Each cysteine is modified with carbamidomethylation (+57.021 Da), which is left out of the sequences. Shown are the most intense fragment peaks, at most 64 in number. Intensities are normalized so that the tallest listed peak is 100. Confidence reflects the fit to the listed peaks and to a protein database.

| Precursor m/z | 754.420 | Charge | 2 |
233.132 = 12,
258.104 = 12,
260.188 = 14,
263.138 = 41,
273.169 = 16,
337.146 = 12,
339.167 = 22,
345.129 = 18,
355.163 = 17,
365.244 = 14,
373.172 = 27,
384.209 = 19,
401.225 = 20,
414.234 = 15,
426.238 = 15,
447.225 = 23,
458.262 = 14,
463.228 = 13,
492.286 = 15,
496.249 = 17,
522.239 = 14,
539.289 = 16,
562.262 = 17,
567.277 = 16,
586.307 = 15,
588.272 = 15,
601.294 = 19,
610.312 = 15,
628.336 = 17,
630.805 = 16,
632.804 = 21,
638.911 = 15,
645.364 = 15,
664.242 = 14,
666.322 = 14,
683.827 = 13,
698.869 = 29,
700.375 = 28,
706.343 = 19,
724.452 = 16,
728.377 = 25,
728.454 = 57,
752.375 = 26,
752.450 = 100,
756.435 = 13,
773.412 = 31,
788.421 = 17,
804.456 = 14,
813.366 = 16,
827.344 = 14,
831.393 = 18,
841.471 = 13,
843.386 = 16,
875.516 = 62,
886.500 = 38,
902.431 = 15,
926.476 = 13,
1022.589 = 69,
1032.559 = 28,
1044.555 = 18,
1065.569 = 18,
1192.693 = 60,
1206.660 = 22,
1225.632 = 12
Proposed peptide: SEVGIFFPMLVLR
P(correct): 90%
Mods: none; Order taken from the database: S1-V3, P8-R13
Interpreted peaks: b4-18 (355.163) | b4 (373.172) | y6 (728.454) | y7 (875.516) | y8 (1022.589) | y10 (1192.693)

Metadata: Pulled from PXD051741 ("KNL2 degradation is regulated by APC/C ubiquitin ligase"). Sample species: Arabidopsis thaliana. Sample conditions: extract: IgG bead affinity purification, in-gel tryptic digest. Proteolytic enzyme: trypsin. Spectra were acquired on maXis.